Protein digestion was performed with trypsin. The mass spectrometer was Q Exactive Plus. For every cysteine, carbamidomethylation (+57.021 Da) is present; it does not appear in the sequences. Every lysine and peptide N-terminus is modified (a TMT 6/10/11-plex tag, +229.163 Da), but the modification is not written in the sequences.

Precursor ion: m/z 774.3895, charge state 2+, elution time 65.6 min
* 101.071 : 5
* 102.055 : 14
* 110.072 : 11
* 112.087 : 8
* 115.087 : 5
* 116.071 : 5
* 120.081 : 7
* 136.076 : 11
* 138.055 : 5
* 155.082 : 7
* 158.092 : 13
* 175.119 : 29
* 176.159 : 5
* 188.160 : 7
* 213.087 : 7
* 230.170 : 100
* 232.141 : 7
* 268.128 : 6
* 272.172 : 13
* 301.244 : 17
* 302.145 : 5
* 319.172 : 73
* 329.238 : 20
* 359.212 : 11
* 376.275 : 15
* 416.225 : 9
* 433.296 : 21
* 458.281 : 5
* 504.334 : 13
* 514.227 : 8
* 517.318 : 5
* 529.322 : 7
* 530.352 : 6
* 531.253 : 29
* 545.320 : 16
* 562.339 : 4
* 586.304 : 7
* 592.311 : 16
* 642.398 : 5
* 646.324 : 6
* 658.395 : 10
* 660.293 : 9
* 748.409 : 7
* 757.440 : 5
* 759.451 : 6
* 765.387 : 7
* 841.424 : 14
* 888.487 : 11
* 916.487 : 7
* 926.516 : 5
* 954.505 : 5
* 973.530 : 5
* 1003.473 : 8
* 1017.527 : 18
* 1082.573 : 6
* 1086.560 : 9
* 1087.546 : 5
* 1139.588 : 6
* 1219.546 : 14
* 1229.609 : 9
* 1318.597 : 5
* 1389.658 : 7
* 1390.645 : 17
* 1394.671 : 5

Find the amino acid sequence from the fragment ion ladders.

For precursor m/z 774.3895 and charge 2+: neutral mass 1546.764 Da.

The y ions, taken from the C-terminus, build up from water plus a proton (19.018):
y1 175.119: +156.101 = R
y2 232.141: +57.022 = G
y3 319.172: +87.031 = S
y5 531.253: +212.081 = a gap consistent with D + P
y6 660.293: +129.040 = E
y? 1003.473: +343.180 = an unassigned stretch
y? 1219.546: +216.073 = a gap consistent with D + T, or E + S
Delta (MH+ - last y): 328.23 = V with the terminal +229.16

b series (read from the N-terminus; start 1.007, a proton):
b1 329.238: +328.231 = V with the terminal +229.16
b3 545.320: +216.082 = a gap consistent with D + T, or E + S
b4 658.395: +113.075 = L/I
b5 759.451: +101.056 = T
b6 888.487: +129.036 = E
b7 1017.527: +129.040 = E
b9 1229.609: +212.082 = a gap consistent with D + P
From: last b ion; to: whole peptide (MH+ - H2O); difference: 300.15 = an unassigned stretch

These singly charged ions give only part of the sequence: V<gap 216.082>LTEE<gap 212.082>SGR. L = Leu or Ile.

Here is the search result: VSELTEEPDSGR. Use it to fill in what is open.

The gap of 216.082 is SE, calculated 216.075.
The gap of 212.082 is PD, calculated 212.080.
Its calculated mass is 1546.768 Da, and the precursor gives 1546.764.

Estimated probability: 0.99
Fragment ions: Imm-E 102.055, Imm-R-NH3 112.087, y1-NH3 158.092, y1 175.119, int PD 213.087, intact tag 230.170, y2 232.141, a1 301.244, y3-NH3 302.145, y3 319.172, b1 329.238, y5-NH3 514.227, a3 517.318, y5 531.253, b3 545.320, b4 658.395, y6 660.293, b5 759.451, p-H2O++ 765.387, b6 888.487, y9 1003.473, b7 1017.527, y11 1219.546, b9 1229.609